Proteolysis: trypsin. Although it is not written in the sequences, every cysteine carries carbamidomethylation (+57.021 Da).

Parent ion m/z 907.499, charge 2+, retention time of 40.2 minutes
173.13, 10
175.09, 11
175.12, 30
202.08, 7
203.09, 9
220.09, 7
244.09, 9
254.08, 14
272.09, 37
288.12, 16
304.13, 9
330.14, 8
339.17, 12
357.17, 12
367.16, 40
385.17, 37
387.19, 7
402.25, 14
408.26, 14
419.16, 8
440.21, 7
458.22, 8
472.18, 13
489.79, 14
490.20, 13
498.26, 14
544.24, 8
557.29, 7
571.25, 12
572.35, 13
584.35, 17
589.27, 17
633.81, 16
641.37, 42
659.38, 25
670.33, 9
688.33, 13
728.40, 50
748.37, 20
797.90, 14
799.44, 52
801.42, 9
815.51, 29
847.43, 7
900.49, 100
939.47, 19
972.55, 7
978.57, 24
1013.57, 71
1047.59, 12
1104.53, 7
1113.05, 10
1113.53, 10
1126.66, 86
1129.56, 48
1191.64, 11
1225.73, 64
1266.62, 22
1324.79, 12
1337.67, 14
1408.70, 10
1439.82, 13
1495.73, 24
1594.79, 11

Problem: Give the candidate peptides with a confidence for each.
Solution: AMTADVVLLTASGPALQR - secure

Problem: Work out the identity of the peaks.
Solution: 175.09 -> a2; 175.12 -> y1; 203.09 -> b2; 288.12 -> internal TAD; 304.13 -> b3; 387.19 -> internal TADV; 419.16 -> internal MTAD; 472.18 -> b5-H2O; 490.20 -> b5; 584.35 -> y5; 589.27 -> b6; 641.37 -> y6; 688.33 -> b7; 728.40 -> y7; 799.44 -> y8; 801.42 -> b8; 900.49 -> y9; 1013.57 -> y10; 1126.66 -> y11; 1225.73 -> y12; 1324.79 -> y13; 1439.82 -> y14

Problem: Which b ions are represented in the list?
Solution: b2, b3, b5, b6, b7 and b8.